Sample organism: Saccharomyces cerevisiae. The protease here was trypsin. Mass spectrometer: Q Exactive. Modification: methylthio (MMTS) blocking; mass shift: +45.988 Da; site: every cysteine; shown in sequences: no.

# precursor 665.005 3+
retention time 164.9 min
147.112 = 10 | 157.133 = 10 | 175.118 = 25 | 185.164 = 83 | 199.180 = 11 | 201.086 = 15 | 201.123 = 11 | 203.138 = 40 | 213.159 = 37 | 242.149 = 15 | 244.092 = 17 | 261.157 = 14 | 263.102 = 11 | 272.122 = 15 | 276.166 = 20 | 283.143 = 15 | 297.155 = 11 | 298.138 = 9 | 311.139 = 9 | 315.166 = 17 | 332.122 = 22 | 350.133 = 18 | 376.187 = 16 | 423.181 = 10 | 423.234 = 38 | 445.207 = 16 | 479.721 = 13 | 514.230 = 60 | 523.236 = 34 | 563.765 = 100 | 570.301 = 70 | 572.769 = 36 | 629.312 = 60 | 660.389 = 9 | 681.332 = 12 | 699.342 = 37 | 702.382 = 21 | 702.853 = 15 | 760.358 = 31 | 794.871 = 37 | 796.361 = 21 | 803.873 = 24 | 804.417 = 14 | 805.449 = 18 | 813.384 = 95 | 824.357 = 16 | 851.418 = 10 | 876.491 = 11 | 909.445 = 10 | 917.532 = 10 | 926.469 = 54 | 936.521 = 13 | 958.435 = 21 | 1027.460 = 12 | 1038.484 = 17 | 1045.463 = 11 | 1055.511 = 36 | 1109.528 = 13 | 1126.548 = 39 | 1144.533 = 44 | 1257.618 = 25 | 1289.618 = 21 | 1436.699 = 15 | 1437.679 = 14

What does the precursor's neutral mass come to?
Using (m/z − 1.00728) × 3, the mass is 1991.993 Da.

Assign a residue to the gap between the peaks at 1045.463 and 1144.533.
The two peaks differ by 99.070; this matches valine (V), residue mass 99.068.

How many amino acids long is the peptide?
Residues: 18.

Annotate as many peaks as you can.
203.138 y2
332.122 int YGE-H2O
350.133 int YGE
376.187 int LFD
423.181 b7^2
479.721 b8^2
514.230 b9-H2O^2
523.236 b9^2
563.765 b10-H2O^2
572.769 b10^2
629.312 b11^2
702.853 b12^2
760.358 b13^2
794.871 b14-H2O^2
803.873 b14^2
851.418 b15-H2O^2
958.435 b8
1027.460 b9-H2O
1045.463 b9
1144.533 b10
1257.618 b11

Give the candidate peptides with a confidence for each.
- RDHYGESISVLFDSLAAL (prob. 0.99)